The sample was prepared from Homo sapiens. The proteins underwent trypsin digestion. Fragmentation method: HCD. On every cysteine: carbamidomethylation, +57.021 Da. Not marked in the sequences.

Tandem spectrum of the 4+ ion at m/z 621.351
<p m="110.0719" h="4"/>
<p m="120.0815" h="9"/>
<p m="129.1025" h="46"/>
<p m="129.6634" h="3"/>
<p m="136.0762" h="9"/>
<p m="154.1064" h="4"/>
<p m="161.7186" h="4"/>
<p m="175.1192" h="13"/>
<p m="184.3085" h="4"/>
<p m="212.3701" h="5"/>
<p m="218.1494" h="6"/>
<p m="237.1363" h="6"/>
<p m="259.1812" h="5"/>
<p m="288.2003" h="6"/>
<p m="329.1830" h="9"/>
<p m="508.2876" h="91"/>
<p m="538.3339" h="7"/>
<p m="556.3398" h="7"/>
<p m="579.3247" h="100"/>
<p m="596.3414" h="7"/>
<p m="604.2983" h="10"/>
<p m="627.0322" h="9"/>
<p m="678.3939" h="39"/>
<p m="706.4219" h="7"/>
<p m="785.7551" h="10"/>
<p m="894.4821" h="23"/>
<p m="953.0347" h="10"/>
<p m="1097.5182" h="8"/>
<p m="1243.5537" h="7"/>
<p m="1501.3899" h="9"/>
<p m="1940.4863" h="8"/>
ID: KAEKKVWKIFKSDSEVAGYIR
Confidence: strong
Chemical formula: C115H184N30O31
Calculated mass: 2481.3744 Da
Bond coverage: 6 of 20
Organism: Homo sapiens
Measured neutral mass: 2481.375 Da
Order taken from the database: K1-E3, K4-E15, G18-Y19
Identified fragments:
- 120.08: F immonium
- 136.08: Y immonium
- 175.12: y1
- 288.20: y2
- 329.18: b3
- 508.29: y4
- 579.32: y5
- 604.30: y11-NH3++
- 678.39: y6